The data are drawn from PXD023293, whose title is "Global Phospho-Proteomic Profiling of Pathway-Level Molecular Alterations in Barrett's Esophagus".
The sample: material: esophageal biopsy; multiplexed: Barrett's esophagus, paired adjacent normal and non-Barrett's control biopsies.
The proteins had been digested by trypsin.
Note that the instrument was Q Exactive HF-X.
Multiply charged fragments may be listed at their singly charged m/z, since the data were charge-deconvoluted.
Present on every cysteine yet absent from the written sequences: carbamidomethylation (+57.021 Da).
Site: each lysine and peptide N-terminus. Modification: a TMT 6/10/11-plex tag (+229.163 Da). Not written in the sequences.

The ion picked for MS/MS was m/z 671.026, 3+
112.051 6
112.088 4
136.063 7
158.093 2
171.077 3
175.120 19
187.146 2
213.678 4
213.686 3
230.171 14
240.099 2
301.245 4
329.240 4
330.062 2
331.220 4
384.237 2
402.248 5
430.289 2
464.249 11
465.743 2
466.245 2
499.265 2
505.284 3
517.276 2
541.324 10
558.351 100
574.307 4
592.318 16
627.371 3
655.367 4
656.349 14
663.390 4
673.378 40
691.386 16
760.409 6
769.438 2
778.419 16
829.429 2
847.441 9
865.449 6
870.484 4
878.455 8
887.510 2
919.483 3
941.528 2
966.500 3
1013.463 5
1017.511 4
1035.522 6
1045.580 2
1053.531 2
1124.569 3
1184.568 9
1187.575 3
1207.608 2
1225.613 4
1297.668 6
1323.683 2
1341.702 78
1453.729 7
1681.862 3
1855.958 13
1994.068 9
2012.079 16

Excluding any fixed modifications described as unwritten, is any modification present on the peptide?
Yes, modified as follows: deamidation on N13.

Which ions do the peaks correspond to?
112.088 [immonium R-NH3] | 158.093 [y1-NH3] | 175.120 [y1] | 230.171 [intact tag] | 331.220 [b1] | 384.237 [internal GGLR] | 505.284 [b3] | 541.324 [y5-NH3] | 558.351 [y5] | 574.307 [b4-H2O] | 592.318 [b4] | 656.349 [y6-NH3] | 663.390 [a5] | 673.378 [y6] | 691.386 [b5] | 760.409 [b6-H2O] | 769.438 [y7-NH3] | 778.419 [b6] | 847.441 [b7-H2O] | 865.449 [b7] | 870.484 [y8-NH3] | 887.510 [y8] | 941.528 [y9-NH3] | 966.500 [b8] | 1035.522 [b9-H2O] | 1045.580 [y10] | 1053.531 [b9] | 1124.569 [b10] | 1207.608 [b11-H2O] | 1225.613 [b11] | 1453.729 [b13]

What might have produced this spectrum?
{"TSSSVSSTSATIN(deam)GGLRR": 0.99}

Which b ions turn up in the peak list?
b1, b3, b4, b5, b6, b7, b8, b9, b10, b11 and b13.